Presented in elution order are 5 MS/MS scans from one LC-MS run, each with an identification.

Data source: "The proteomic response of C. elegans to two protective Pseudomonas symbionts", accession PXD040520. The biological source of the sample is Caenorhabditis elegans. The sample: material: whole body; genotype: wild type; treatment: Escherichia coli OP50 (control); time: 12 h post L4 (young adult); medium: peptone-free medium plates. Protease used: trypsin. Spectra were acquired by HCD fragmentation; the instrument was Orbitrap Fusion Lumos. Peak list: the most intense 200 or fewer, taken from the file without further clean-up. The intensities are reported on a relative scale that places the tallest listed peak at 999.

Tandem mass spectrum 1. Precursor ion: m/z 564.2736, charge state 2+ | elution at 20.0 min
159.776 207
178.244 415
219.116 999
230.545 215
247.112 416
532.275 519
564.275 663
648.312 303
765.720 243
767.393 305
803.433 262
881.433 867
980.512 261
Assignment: M(ox)VNEAEKYK
Assignment confidence: 0.90
Backbone bonds with an ion: 3 of 8 | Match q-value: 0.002
Peak identities: y6 (767.393) | y7 (881.433) | y8 (980.512) | b2 (247.112) | a2 (219.116) | p-CH4SO++ (532.275) | p++ (564.275)

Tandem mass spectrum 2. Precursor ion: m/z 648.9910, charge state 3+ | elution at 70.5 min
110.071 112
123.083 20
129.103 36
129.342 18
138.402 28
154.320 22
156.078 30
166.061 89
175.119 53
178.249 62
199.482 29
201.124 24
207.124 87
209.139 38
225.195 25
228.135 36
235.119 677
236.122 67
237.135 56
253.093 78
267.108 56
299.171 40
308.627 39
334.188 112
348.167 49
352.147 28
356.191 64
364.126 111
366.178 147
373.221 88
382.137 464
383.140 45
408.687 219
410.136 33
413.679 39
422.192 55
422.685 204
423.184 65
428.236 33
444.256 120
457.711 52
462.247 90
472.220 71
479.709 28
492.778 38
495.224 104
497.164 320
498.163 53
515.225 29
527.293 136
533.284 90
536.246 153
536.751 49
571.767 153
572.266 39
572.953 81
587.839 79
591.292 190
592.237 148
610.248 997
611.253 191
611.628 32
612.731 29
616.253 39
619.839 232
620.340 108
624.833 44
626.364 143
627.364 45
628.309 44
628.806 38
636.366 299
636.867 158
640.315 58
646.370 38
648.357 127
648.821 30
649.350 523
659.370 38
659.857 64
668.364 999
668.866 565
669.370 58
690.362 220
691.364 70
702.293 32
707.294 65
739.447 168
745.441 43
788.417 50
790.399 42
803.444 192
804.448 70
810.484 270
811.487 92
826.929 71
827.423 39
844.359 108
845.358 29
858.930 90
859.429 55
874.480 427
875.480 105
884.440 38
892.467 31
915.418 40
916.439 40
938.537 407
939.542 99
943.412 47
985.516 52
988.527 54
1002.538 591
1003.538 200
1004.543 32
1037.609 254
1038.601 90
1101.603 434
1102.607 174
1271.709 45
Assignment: IDHEDPHVQALVM(ox)APTR
Assignment confidence: 0.99
Backbone bonds with an ion: 15 of 16 | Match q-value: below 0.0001
Peak identities: y1 (175.119) | y3 (373.221) | y4 (444.256) | y5 (591.292) | y6 (690.362) | y7 (803.444) | y8 (874.480) | y9 (1002.538) | y10 (1101.603) | y11++ (619.839) | y12++ (668.364) | y14++ (790.399) | y15++ (858.930) | y15+++ (572.953) | y16++ (916.439) | b3 (366.178) | b4 (495.224) | b5 (610.248) | b6 (707.294) | b7 (844.359) | b7++ (422.685) | b8++ (472.220) | b9++ (536.246) | b10++ (571.767) | b11++ (628.309) | y3-NH3 (356.191) | y5-CH4SO (527.293) | y6-CH4SO (626.364) | y7-CH4SO (739.447) | y8-CH4SO (810.484) | y9-CH4SO (938.537) | y9-NH3 (985.516) | y10-CH4SO (1037.609) | y11-CH4SO++ (587.839) | y12-CH4SO++ (636.366) | y12-NH3++ (659.857) | y15-CH4SO++ (826.929) | y16-CH4SO++ (884.440) | b3-H2O (348.167) | b5-H2O (592.237) | b7-H2O++ (413.679) | a2 (201.124) | internal-PH-CO (207.124) | internal-HV-CO (209.139) | internal-VQ (228.135) | internal-PH (235.119) | internal-HV (237.135) | internal-DH (253.093) | internal-HE (267.108) | internal-VQA (299.171) | internal-PHV (334.188) | internal-DHE-H2O (364.126) | internal-DHE (382.137) | internal-PHVQ (462.247) | internal-DHED (497.164) | internal-PHVQA (533.284) | internal-PHVQAL (646.370) | imm. H (110.071) | internal-PH isotope (236.122) | internal-DHE isotope (383.140) | b7++ isotope (423.184) | internal-DHED isotope (498.163) | b9++ isotope (536.751) | b10++ isotope (572.266) | b5 isotope (611.253) | y11++ isotope (620.340) | y6-CH4SO isotope (627.364) | b11++ isotope (628.806) | y12-CH4SO++ isotope (636.867) | y12++ isotope (668.866) | y12++ 2nd isotope (669.370) | y6 isotope (691.364) | y7 isotope (804.448) | y8-CH4SO isotope (811.487) | y15-CH4SO++ isotope (827.423) | b7 isotope (845.358) | y15++ isotope (859.429) | y8 isotope (875.480) | y9-CH4SO isotope (939.542) | y9 isotope (1003.538) | y9 2nd isotope (1004.543) | y10 isotope (1102.607)

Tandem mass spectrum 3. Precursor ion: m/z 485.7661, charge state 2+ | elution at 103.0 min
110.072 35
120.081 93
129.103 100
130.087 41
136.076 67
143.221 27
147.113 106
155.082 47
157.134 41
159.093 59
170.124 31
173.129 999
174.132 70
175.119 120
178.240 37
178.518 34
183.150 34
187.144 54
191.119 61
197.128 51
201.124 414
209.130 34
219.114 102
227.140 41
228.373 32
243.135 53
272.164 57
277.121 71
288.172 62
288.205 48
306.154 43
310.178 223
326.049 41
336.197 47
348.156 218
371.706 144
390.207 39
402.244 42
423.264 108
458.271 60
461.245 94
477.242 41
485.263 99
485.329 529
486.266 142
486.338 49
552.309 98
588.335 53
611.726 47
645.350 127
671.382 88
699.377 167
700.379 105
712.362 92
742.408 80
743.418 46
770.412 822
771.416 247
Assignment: SLAFELYK
Assignment confidence: 0.99
Backbone bonds with an ion: 6 of 7 | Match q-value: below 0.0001
Peak identities: y1 (147.113) | y2 (310.178) | y3 (423.264) | y4 (552.309) | y5 (699.377) | y6 (770.412) | b2 (201.124) | b3 (272.164) | y1-H2O (129.103) | y1-NH3 (130.087) | a2 (173.129) | internal-AF-CO (191.119) | internal-AF (219.114) | internal-EL (243.135) | internal-FE (277.121) | internal-AFE (348.156) | internal-FEL (390.207) | internal-LAFE (461.245) | imm. F (120.081) | imm. Y (136.076) | a2 isotope (174.132) | y5 isotope (700.379) | y6 isotope (771.416)

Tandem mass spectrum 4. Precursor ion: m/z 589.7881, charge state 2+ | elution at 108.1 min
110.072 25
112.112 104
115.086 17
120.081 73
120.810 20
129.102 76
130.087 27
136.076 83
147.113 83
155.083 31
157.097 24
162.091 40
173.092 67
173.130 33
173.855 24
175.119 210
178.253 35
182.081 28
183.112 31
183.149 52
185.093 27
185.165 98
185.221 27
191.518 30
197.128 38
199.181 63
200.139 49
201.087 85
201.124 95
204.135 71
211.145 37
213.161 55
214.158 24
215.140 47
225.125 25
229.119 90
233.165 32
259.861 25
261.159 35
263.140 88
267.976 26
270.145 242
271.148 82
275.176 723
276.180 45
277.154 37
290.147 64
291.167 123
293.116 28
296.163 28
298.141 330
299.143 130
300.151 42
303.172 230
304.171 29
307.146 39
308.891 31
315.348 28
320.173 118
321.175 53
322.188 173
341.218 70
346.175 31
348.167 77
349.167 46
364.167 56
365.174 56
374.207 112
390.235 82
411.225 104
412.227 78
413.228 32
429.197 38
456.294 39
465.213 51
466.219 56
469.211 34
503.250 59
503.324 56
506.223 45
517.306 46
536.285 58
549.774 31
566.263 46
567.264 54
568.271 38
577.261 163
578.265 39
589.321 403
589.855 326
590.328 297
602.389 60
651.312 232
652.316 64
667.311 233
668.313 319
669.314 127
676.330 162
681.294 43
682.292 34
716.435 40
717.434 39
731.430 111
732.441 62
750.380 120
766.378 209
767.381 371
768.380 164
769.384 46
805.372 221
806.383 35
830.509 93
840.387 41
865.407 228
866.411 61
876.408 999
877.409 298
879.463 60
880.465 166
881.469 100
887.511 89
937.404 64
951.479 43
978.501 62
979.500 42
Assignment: EALDVDVDFR
Assignment confidence: 0.90
Backbone bonds with an ion: 7 of 9 | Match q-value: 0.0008
Peak identities: y1 (175.119) | y2 (322.188) | y4 (536.285) | y5 (651.312) | y6 (750.380) | y7 (865.407) | y8 (978.501) | b2 (201.087) | b4 (429.197) | b3-H2O (296.163) | a2 (173.092) | imm. F (120.081) | y5 isotope (652.316) | y7 isotope (866.411) | y8 isotope (979.500)

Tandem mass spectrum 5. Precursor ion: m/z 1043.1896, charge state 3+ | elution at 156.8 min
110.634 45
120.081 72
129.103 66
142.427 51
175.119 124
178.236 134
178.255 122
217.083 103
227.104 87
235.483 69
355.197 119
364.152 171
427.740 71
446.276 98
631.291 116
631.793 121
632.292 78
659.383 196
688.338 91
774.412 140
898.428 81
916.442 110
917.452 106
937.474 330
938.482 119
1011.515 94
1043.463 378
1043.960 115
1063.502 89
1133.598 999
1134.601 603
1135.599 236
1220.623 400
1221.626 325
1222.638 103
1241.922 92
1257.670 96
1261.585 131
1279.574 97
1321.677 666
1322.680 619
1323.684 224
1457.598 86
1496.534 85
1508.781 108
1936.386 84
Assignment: TDFPEKPTFESLLDSVTSPVYDNVALSR
Assignment confidence: 0.90
Backbone bonds with an ion: 13 of 27 | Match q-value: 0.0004
Peak identities: y1 (175.119) | y4 (446.276) | y6 (659.383) | y7 (774.412) | y8 (937.474) | y10 (1133.598) | y11 (1220.623) | y12 (1321.677) | b2 (217.083) | b3 (364.152) | b8 (916.442) | b9 (1063.502) | b11 (1279.574) | b8-H2O (898.428) | b11-H2O (1261.585) | b11-H2O++ (631.291) | internal-PE (227.104) | internal-PEK (355.197) | imm. F (120.081) | b11-H2O++ isotope (631.793) | b11-H2O++ 2nd isotope (632.292) | b8 isotope (917.452) | y8 isotope (938.482) | y10 isotope (1134.601) | y10 2nd isotope (1135.599) | y11 isotope (1221.626) | y11 2nd isotope (1222.638) | y12 isotope (1322.680) | y12 2nd isotope (1323.684)